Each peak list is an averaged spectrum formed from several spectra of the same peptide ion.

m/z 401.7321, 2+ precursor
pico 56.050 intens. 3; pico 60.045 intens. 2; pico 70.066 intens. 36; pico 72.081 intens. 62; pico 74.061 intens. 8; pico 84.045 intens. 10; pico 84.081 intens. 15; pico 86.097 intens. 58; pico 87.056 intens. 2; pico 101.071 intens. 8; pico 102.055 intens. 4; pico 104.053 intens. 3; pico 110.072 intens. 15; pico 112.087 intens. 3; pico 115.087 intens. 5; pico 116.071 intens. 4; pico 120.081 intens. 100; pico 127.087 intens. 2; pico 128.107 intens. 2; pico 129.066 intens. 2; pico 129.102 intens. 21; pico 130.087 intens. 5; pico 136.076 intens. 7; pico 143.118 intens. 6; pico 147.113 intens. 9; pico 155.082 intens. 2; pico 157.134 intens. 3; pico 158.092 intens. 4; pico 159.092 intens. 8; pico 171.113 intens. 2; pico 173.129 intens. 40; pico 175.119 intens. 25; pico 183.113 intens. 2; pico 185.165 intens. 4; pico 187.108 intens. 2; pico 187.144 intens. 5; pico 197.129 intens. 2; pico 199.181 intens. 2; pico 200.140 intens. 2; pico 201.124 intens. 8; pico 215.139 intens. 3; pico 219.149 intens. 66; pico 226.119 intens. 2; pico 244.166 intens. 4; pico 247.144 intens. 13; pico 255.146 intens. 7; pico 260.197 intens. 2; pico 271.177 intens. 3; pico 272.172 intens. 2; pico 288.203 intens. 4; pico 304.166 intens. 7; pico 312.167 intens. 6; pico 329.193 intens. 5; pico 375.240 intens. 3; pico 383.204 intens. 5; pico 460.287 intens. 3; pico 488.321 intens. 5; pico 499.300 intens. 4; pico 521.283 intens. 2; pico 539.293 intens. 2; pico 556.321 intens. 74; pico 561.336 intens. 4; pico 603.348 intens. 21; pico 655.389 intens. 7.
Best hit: FVGVAGPR - high, 99%
Modifications: none
Chemical formula: C37H59N11O9
Bonds covered: 6 of 7
Protein: Lipid-A-disaccharide synthase (lpxB, P10441)
Protein positions: 38-45
Explained peaks: Imm-P at 70.07, Imm-V at 72.08, internal-AG-CO at 101.07, Imm-R-NH3 at 112.09, Imm-F at 120.08, internal-GP-CO at 127.09, internal-AG at 129.07, internal-VA-CO at 143.12, internal-GP at 155.08, y1-NH3 at 158.09, internal-VA at 171.11, y1 at 175.12, a2 at 219.15, internal-AGP at 226.12, b2 at 247.14, y2-NH3 at 255.15, y2 at 272.17, b3 at 304.17, y3-NH3 at 312.17, y3 at 329.19, y4-NH3 at 383.20, y5 at 499.30, y6-NH3 at 539.29, y6 at 556.32, y7 at 655.39

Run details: The sample originates from Escherichia coli. Note that fragmentation was by HCD.